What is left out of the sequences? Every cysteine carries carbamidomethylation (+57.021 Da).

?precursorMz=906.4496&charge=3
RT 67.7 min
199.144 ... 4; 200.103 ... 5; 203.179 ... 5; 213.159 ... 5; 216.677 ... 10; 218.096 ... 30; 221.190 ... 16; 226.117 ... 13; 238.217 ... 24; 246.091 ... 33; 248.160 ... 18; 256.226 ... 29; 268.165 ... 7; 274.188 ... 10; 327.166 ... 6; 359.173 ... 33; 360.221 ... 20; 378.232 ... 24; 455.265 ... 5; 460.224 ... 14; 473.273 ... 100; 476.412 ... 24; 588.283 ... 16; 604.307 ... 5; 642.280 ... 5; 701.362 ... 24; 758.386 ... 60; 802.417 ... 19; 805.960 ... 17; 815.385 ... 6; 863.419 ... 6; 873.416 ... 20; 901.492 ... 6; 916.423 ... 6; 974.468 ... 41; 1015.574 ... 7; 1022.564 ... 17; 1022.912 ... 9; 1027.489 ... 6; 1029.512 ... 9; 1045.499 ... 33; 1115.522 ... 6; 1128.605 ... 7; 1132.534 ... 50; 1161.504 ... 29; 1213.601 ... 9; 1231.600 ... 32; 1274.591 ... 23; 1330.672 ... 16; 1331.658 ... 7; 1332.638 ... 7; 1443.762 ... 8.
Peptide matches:
1. NMITGAAQMDGAILVVSATDGPMPQTK | confident, 99%
Theoretical neutral mass: 2716.3234 Da | Precursor mass error: +1.3 ppm | Share of listed intensity explained: 67% | Cleavages seen: 16 of 26 | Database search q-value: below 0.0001 | Protein match: Elongation factor Tu (tuf, Q0RRS3) | Species: Frankia alni | Precursor neutral mass: 2716.327 Da
Ion assignments: 199.144 [int. VV]; 200.103 [int. AQ]; 213.159 [int. LV]; 218.096 [a2]; 226.117 [int. PQ]; 246.091 [b2]; 248.160 [y2]; 327.166 [int. PQT]; 359.173 [b3]; 455.265 [y4-18]; 460.224 [b4]; 473.273 [y4]; 588.283 [b6]; 701.362 [y6]; 758.386 [y7]; 873.416 [y8]; 974.468 [y9]; 1027.489 [y10-18]; 1045.499 [y10]; 1132.534 [y11]; 1161.504 [b12]; 1213.601 [y12-18]; 1231.600 [y12]; 1274.591 [b13]; 1330.672 [y13]; 1443.762 [y14]

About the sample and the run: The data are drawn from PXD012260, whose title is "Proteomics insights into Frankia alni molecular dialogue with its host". Biological source: Frankia alni ACN14a. Sample conditions: strain: ACN14a. The enzyme used for digestion was trypsin. The data come from Q Exactive.